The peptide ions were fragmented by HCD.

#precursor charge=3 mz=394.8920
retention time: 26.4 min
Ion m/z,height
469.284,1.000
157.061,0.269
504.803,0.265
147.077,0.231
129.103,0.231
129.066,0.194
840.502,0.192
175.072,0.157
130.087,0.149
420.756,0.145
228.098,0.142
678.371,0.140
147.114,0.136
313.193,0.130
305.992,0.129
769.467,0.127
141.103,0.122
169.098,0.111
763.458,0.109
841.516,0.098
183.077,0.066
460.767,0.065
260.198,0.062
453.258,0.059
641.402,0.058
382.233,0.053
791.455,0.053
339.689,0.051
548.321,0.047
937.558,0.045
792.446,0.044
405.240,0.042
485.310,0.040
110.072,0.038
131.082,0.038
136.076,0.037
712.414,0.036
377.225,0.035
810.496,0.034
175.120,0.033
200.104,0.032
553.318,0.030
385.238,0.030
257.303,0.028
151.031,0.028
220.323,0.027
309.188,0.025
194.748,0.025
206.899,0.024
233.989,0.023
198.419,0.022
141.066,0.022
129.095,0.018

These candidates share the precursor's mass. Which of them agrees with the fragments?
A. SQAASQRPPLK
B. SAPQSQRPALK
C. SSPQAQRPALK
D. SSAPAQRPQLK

Option D.

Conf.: secure
What each peak is: 129.103 = y1-H2O | 130.087 = y1-NH3 | 141.103 = internal-AP-CO | 147.077 = a2 | 147.114 = y1 | 157.061 = b2-H2O | 169.098 = internal-AP | 175.072 = b2 | 200.104 = internal-AQ | 228.098 = b3-H2O | 260.198 = y2 | 313.193 = y8+++ | 385.238 = y6++ | 420.756 = y7++ | 453.258 = internal-PAQR | 460.767 = y8-NH3++ | 469.284 = y8++ | 485.310 = y4 | 504.803 = y9++ | 548.321 = y10++ | 641.402 = y5 | 678.371 = internal-PAQRPQ | 769.467 = y6 | 840.502 = y7 | 937.558 = y8